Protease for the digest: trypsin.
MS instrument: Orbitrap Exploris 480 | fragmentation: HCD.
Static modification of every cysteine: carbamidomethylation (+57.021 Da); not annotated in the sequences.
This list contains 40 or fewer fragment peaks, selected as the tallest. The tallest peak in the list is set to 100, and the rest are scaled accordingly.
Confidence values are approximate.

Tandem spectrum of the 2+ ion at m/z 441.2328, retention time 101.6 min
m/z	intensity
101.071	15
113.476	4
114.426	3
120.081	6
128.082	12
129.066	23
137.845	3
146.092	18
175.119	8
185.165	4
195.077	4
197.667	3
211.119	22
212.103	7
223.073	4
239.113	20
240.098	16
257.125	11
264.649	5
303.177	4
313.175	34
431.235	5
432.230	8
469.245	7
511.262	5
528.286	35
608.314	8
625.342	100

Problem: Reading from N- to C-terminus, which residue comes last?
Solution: Arginine, written R.

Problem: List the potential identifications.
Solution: {"QQPPQQR": "99%"}

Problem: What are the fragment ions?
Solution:
m/z 625.342: y5
m/z 528.286: y4
m/z 313.175: y5^2+
m/z 239.113: b2-H2O
m/z 240.098: b2-NH3
m/z 101.071: a1
m/z 257.125: b2
m/z 432.230: p-H2O^2+
m/z 175.119: y1
m/z 608.314: y5-NH3
m/z 264.649: y4^2+
m/z 511.262: y4-NH3
m/z 431.235: y3
m/z 303.177: y2